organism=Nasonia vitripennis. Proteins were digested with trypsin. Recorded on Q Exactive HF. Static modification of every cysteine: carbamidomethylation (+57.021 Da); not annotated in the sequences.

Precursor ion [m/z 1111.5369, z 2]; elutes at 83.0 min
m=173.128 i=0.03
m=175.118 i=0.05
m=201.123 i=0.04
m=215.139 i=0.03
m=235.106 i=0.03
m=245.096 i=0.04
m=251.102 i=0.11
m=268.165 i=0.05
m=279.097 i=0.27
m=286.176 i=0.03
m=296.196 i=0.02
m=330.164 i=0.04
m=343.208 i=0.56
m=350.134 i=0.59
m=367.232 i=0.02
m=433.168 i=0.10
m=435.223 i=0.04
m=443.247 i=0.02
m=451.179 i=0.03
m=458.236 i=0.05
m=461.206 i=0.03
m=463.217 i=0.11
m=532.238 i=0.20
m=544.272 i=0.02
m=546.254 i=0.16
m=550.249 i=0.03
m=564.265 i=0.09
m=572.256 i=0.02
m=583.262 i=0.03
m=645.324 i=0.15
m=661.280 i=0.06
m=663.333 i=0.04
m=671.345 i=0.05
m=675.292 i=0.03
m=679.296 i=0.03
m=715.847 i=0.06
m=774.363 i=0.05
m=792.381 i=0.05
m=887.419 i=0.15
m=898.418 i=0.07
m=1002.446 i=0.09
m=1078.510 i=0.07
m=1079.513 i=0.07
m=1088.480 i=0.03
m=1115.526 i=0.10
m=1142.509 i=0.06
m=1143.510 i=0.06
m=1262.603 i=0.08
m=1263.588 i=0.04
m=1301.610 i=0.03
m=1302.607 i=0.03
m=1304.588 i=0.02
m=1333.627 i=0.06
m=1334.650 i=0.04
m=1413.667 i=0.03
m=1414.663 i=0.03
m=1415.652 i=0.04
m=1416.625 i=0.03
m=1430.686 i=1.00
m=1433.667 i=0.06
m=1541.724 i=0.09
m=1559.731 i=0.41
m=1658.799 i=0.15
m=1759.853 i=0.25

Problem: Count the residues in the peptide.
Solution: Residues: 20.

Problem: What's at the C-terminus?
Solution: Arginine, written R.

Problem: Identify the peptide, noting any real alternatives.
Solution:
1. DYAITVEPAFLDSENVDPAR (prob. 0.99)

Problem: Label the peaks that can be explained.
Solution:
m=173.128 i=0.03 [internal TV-CO]
m=175.118 i=0.05 [y1]
m=201.123 i=0.04 [internal TV]
m=215.139 i=0.03 [internal IT]
m=235.106 i=0.03 [internal YA]
m=245.096 i=0.04 [?]
m=251.102 i=0.11 [a2]
m=268.165 i=0.05 [internal AIT-H2O]
m=279.097 i=0.27 [b2]
m=286.176 i=0.03 [internal AIT]
m=296.196 i=0.02 [?]
m=330.164 i=0.04 [internal TVE]
m=343.208 i=0.56 [y3]
m=350.134 i=0.59 [b3]
m=367.232 i=0.02 [?]
m=433.168 i=0.10 [?]
m=435.223 i=0.04 [a4]
m=443.247 i=0.02 [internal ITVE]
m=451.179 i=0.03 [?]
m=458.236 i=0.05 [y4]
m=461.206 i=0.03 [?]
m=463.217 i=0.11 [b4]
m=532.238 i=0.20 [?]
m=544.272 i=0.02 [internal PAFLD]
m=546.254 i=0.16 [b5-H2O]
m=550.249 i=0.03 [?]
m=564.265 i=0.09 [b5]
m=572.256 i=0.02 [?]
m=583.262 i=0.03 [?]
m=645.324 i=0.15 [b6-H2O]
m=661.280 i=0.06 [?]
m=663.333 i=0.04 [b6]
m=671.345 i=0.05 [y6]
m=675.292 i=0.03 [?]
m=679.296 i=0.03 [?]
m=715.847 i=0.06 [y13++]
m=774.363 i=0.05 [b7-H2O]
m=792.381 i=0.05 [b7]
m=887.419 i=0.15 [y8]
m=898.418 i=0.07 [?]
m=1002.446 i=0.09 [y9]
m=1078.510 i=0.07 [?]
m=1079.513 i=0.07 [?]
m=1088.480 i=0.03 [?]
m=1115.526 i=0.10 [y10]
m=1142.509 i=0.06 [?]
m=1143.510 i=0.06 [?]
m=1262.603 i=0.08 [y11]
m=1263.588 i=0.04 [?]
m=1301.610 i=0.03 [?]
m=1302.607 i=0.03 [?]
m=1304.588 i=0.02 [?]
m=1333.627 i=0.06 [y12]
m=1334.650 i=0.04 [?]
m=1413.667 i=0.03 [y13-NH3]
m=1414.663 i=0.03 [y13-NH3 isotope]
m=1415.652 i=0.04 [?]
m=1416.625 i=0.03 [?]
m=1430.686 i=1.00 [y13]
m=1433.667 i=0.06 [?]
m=1541.724 i=0.09 [y14-H2O]
m=1559.731 i=0.41 [y14]
m=1658.799 i=0.15 [y15]
m=1759.853 i=0.25 [y16]

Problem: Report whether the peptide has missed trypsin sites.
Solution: No missed sites.

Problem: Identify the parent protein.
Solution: Tripeptidyl-peptidase 2 (100122357, A0A7M7IQV3), residues 552 to 571.

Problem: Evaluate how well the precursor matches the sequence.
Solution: The theoretical m/z is 1111.5342, which gives an error of +2.4 ppm.